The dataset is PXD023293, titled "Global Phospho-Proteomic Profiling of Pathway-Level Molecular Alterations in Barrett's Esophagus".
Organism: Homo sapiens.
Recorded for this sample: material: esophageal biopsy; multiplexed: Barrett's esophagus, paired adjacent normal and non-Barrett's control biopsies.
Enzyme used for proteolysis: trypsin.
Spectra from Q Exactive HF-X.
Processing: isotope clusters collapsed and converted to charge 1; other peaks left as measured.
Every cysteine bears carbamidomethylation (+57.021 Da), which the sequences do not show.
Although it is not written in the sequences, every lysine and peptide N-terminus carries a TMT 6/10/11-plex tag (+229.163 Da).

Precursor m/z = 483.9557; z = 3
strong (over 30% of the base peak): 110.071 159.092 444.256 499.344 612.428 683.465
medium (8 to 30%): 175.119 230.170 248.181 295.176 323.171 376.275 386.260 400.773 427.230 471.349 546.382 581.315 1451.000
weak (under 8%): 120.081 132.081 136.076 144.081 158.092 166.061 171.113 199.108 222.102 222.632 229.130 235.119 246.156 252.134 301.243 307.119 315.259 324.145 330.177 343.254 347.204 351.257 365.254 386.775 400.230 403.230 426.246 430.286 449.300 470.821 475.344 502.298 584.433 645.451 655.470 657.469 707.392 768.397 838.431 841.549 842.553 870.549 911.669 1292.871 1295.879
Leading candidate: VGIIAWHPTAR
Confidence: 99%
Monoisotopic mass: 1448.8455 Da | Precursor mass error: -0.2 ppm | Share of listed intensity explained: 75% | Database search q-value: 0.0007 | Species: Homo sapiens
Ions assigned:
- 175.119: y1
- 246.156: y2
- 347.204: y3
- 444.256: y4
- 222.632: y4^2+
- 581.315: y5
- 838.431: y7
- 386.260: b2
- 499.344: b3
- 612.428: b4
- 683.465: b5
- 158.092: y1-NH3
- 229.130: y2-NH3
- 330.177: y3-NH3
- 426.246: y4-H2O
- 427.230: y4-NH3
- 301.243: a1
- 471.349: a3
- 584.433: a4
- 655.470: a5
- 171.113: GI internal
- 199.108: PT internal
- 235.119: HP internal
- 324.145: WH internal
- 110.071: Imm-H
- 159.092: Imm-W
- 230.170: tag ion